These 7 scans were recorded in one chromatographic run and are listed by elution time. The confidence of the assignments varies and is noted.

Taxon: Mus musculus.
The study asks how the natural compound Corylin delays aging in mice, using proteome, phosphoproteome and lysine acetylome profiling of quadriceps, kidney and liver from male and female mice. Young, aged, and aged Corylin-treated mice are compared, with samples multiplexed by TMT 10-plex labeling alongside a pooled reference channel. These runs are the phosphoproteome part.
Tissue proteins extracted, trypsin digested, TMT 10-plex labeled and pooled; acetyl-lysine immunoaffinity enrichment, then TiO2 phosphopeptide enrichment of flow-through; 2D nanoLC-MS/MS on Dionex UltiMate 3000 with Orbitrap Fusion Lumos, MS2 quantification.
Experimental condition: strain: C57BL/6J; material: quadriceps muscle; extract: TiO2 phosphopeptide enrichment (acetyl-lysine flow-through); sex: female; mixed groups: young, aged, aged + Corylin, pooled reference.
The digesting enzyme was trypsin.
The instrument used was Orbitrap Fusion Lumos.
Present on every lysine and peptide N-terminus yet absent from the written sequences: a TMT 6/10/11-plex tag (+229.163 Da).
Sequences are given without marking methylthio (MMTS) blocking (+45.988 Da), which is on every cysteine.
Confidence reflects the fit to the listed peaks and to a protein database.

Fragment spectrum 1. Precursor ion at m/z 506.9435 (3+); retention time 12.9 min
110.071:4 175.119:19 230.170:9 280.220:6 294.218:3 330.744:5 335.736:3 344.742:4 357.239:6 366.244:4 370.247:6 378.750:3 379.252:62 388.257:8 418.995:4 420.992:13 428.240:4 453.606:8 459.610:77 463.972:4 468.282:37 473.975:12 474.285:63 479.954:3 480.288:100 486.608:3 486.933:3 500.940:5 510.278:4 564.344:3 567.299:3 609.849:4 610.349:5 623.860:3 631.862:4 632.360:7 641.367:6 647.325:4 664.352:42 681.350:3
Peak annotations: y1 +R 175.119, y4 +PTH 510.278, y5 +G 567.299, y6 +P 664.352, b1^2+ +K 294.218, b2^2+ +T 344.742, b3^2+ +S(ph) 428.240, y6-17 647.325, b2-18^2+ 335.736, b3-98^2+ 379.252, prec-98^3+ 474.285, prec-18^3+ 500.940, imm(H) 110.071, whole tag 230.170
First choice: KTS(ph)PGPTHR - 95%; else KT(ph)SPGPTHR - 5%
The doubt is over which residue is modified.
PTMs: phosphorylation on S3

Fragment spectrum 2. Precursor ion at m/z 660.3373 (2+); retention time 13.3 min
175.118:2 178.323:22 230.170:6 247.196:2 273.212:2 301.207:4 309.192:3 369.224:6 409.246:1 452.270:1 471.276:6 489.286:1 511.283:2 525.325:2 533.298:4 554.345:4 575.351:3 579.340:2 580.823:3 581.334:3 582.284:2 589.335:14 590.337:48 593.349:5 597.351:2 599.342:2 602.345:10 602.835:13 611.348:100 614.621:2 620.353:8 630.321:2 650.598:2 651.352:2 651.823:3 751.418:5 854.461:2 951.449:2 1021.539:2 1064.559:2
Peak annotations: y1 +R 175.118, y3 +PP 369.224, y4 +R 525.325, y6 +PE 751.418, b1 +A 301.207, b6 951.449, b3-98 471.276, a1 273.212, prec-98^2+ 611.348, prec-17^2+ 651.823, whole tag 230.170
First choice: ATS(ph)PERPPR - 85%; else AT(ph)SPERPPR - 10%
The doubt is over which residue is modified.
PTMs: phosphorylation on S3
Protein match: Unconventional myosin-XVIIIa (Myo18a, A0A4Y5WWJ7)

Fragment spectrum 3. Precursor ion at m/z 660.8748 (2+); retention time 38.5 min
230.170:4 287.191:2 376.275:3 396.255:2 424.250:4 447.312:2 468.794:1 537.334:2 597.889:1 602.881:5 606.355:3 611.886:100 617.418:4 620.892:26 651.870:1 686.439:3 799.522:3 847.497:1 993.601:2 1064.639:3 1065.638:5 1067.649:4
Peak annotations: y1 +K 376.275, y2 +A 447.312, y4 +GL 617.418, b1 +G 287.191, b2 +H 424.250, b3 +L 537.334, y5-98 686.439, y6-98 799.522, y7-98^2+ 468.794, b4-98 606.355, b7-98 847.497, a2 396.255, prec-98^2+ 611.886, prec-18^2+ 651.870, whole tag 230.170
First choice: GHLS(ph)GLAK - 99%
PTMs: phosphorylation on S4
Protein match: Plectin (Plec, Q9QXS1)

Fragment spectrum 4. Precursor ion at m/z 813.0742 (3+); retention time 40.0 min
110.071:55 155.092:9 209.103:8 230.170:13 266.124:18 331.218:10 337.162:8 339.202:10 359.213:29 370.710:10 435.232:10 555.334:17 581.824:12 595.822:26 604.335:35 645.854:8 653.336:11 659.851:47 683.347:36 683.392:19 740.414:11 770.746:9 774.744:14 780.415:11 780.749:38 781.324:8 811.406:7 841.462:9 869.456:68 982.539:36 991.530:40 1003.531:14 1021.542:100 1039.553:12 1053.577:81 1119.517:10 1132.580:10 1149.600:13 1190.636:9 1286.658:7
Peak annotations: y7 781.324, y10 +PLQ 1119.517, b1 +E 359.213, b3 +PV 555.334, b4 +Q 683.392, b5 +G 740.414, b6 +E 869.456, b7 +I 982.539, b8 +A 1053.577, b9 +H 1190.636, b9^2+ 595.822, b10^2+ +Q 659.851, y7-98 683.347, y8-98 811.406, y10-98 1021.542, y11-98 1149.600, y12-98 1286.658, b18-98^2+ 1039.553, a1 331.218, a6 841.462, prec-98^3+ 780.415, internal AH 209.103, internal HQ 266.124, internal AHQ 337.162, internal QPL 339.202, imm(H) 110.071, whole tag 230.170
First choice: EPVQGEIAHQPLQPTGPS(ph)SR - 55%; else EPVQGEIAHQPLQPTGPSS(ph)R - 25%; else EPVQGEIAHQPLQPT(ph)GPSSR - 15%
The doubt is over which residue is modified.
Protein match: Histidine-rich calcium-binding protein (Hrc, Q9WVE4)

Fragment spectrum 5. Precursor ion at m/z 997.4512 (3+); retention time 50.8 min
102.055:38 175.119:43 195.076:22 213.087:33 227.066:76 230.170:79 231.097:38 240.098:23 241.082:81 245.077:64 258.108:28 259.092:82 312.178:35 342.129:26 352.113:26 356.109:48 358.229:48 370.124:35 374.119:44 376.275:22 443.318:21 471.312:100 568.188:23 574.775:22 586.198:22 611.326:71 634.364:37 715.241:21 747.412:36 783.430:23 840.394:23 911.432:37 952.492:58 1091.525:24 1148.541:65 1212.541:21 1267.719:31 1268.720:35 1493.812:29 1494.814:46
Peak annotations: y1 +R 175.119, y2 +H 312.178, y5 +GLE 611.326, y7 +ND 840.394, y8 +A 911.432, y11 +GPM(ox) 1212.541, b1 +Q 358.229, b2 +I 471.312, y10-64 1091.525, y11-64 1148.541, b7-98 952.492, a2 443.318, imm(E) 102.055, whole tag 230.170
First choice: QIPS(ph)AEDLETDGGGVGPM(ox)ANDGLEHR - 90%
PTMs: phosphorylation on S4 and oxidation on M18

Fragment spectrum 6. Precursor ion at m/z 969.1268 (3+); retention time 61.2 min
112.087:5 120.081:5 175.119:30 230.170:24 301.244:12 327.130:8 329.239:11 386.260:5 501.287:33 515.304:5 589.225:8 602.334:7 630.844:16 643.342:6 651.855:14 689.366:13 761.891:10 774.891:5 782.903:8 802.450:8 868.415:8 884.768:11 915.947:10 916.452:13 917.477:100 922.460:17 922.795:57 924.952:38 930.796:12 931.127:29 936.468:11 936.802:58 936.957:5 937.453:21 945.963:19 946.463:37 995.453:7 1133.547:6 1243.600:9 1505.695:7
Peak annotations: y1 +R 175.119, y4 +PSR 515.304, b1 +V 329.239, b2 +G 386.260, b3 +D 501.287, b4 +T 602.334, b5 +S 689.366, b6 +L 802.450, b7 +D 917.477, b10 +PND 1243.600, b12 +FD 1505.695, y12-98^2+ 651.855, y14-98^2+ 782.903, y17-98^2+ 945.963, a1 301.244, prec-98^3+ 936.468, internal DPN 327.130, internal PNDFD 589.225, imm(R-17) 112.087, imm(F) 120.081, whole tag 230.170, y17-98^2+ isotope 946.463
First choice: VGDTSLDPNDFDFTVTGRGS(ph)PSRR - 80%; else none of these - 20%

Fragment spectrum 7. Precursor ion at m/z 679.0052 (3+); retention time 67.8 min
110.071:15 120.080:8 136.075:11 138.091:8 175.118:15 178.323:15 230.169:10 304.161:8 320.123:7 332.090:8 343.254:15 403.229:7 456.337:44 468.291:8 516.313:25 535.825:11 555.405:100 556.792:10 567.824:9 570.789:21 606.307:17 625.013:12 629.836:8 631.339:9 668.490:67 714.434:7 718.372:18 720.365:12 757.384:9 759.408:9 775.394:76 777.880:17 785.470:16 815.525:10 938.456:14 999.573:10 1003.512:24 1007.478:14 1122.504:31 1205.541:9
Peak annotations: y1 +R 175.118, y2 +E 304.161, y3 +V 403.229, y4 +L 516.313, y5 +D 631.339, y6 +S 718.372, y7 +G 775.394, y8 +Y 938.456, b1 +I 343.254, b2 +I 456.337, b3 +V 555.405, b4 +I 668.490, b5 +M(ox) 815.525, y7-18 757.384, y9-98 1007.478, y10-98 1122.504, b7-98 999.573, imm(Y) 136.075, whole tag 230.169
First choice: IIVIM(ox)DS(ph)YGSDLVER - 99%
PTMs: oxidation on M5 and phosphorylation on S7
Protein match: Long-chain-fatty-acid--CoA ligase 1 (Acsl1, P41216)